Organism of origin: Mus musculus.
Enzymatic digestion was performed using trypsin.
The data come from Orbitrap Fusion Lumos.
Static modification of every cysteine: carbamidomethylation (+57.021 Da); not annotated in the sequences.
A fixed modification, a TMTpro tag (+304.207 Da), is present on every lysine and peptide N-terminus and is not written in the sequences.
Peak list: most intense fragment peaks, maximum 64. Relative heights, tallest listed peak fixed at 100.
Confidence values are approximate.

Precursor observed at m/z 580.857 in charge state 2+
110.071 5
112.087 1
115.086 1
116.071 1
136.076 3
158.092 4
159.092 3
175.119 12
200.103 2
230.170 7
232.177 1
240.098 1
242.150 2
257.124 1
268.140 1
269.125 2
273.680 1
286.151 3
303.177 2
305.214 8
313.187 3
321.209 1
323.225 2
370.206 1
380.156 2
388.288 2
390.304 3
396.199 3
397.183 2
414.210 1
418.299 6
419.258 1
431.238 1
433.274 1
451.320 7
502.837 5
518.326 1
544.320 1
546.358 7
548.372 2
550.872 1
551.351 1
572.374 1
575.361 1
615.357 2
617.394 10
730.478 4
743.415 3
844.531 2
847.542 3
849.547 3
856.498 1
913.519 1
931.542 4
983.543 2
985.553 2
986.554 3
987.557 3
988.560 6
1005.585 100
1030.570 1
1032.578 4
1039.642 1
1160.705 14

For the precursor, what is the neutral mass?
Result 1159.699 Da; calc: (m/z − 1.00728) × 2.

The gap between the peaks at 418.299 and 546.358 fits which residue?
Gap of 128.059 observed, consistent with residue mass 128.059 for glutamine (Q).

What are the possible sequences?
LQAIQQR (confident, 99%)

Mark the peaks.
175.12 = y_1; 303.18 = y_2; 431.24 = y_3; 544.32 = y_4; 615.36 = y_5; 743.42 = y_6; 418.30 = b_1; 546.36 = b_2; 617.39 = b_3; 730.48 = b_4; 158.09 = y_1-NH3; 286.15 = y_2-NH3; 414.21 = y_3-NH3; 390.30 = a_1; 1160.71 = prec; 313.19 = internal QAI; 370.21 = internal IQQ; 112.09 = immonium R-NH3; 305.21 = tag ion

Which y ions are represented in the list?
y1, y2, y3, y4, y5 and y6.